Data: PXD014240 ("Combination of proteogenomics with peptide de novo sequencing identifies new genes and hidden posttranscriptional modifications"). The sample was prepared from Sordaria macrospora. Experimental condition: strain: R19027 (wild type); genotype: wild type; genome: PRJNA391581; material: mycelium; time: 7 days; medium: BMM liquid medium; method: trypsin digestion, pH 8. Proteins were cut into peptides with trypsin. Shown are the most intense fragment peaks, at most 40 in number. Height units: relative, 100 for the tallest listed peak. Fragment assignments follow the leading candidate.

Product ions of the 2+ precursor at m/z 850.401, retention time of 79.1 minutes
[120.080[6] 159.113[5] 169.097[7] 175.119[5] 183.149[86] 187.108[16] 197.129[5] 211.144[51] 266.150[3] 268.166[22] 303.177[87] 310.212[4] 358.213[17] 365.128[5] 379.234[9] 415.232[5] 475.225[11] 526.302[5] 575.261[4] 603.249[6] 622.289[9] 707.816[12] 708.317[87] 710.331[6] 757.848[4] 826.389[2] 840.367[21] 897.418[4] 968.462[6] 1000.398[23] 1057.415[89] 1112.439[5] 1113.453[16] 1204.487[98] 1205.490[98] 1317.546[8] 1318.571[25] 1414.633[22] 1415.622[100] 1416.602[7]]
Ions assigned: 175.119 [y1 +R], 303.177 [y2 +Q], 475.225 [y4 +GD], 622.289 [y5 +F], 840.367 [y7 +MS], 1000.398 [y8 +C(cam)], 1057.415 [y9 +G], 1204.487 [y10 +F], 1414.633 [y12 +PI], 707.816 [y12^2], 187.108 [b2 +VS], 169.097 [b2-H2O], 268.166 [b3-H2O], 159.113 [a2], 183.149 [PI-CO internal], 197.129 [VP internal], 211.144 [PI internal], 310.212 [VPI internal], 358.213 [PIF internal], 365.128 [FGC(cam) internal], 415.232 [PIFG internal], 575.261 [PIFGC(cam) internal], 120.080 [imm(F)], 1205.490 [y10 13C]
Suggested sequence: VSVPIFGC(cam)MSFGDQR [99%]
PTMs: carbamidomethylation on C8 | Calculated monoisotopic mass: 1698.7858 Da | Intensity explained: 71% | Protein's organism: Sordaria macrospora | Precursor neutral mass: 1698.787 Da | Residues whose order the peaks leave open: V1-S2, P4-I5, M9-S10, G12-D13